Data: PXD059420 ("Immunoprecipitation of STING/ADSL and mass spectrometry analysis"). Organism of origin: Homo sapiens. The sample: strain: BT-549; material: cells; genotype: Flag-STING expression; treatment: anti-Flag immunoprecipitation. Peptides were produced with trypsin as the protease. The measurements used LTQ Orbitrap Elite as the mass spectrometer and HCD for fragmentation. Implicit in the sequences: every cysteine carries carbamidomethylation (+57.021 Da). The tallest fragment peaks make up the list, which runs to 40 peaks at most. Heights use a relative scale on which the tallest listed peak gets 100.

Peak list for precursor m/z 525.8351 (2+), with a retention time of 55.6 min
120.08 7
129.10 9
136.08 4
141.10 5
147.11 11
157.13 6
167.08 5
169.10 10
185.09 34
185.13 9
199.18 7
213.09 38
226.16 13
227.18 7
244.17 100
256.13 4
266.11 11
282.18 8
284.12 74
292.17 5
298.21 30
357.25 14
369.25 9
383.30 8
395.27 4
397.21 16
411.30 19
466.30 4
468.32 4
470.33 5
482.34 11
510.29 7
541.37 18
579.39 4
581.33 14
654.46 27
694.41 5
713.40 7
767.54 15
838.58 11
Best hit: [Gln->pyro-Glu]-QKIIDLLPK, probability 99%
Calculated mass: 1049.6485 Da
Precursor error: +6.8 ppm
Matched intensity: 29%
Bonds covered: 5 of 8
Protein: Inhibitor of nuclear factor kappa-B kinase subunit alpha (CHUK, O15111)
Position in protein: 616-624
Residues whose order the peaks leave open: Q1-I4
Annotation:
120.08 7 unknown
129.10 9 y1-H2O
136.08 4 unknown
141.10 5 unknown
147.11 11 y1
157.13 6 unknown
167.08 5 unknown
169.10 10 unknown
185.09 34 unknown
185.13 9 unknown
199.18 7 unknown
213.09 38 unknown
226.16 13 y2-H2O
227.18 7 unknown
244.17 100 y2
256.13 4 unknown
266.11 11 unknown
282.18 8 unknown
284.12 74 unknown
292.17 5 unknown
298.21 30 unknown
357.25 14 y3
369.25 9 unknown
383.30 8 unknown
395.27 4 unknown
397.21 16 unknown
411.30 19 unknown
466.30 4 b4
468.32 4 unknown
470.33 5 y4
482.34 11 unknown
510.29 7 unknown
541.37 18 unknown
579.39 4 unknown
581.33 14 b5
654.46 27 unknown
694.41 5 b6
713.40 7 unknown
767.54 15 unknown
838.58 11 unknown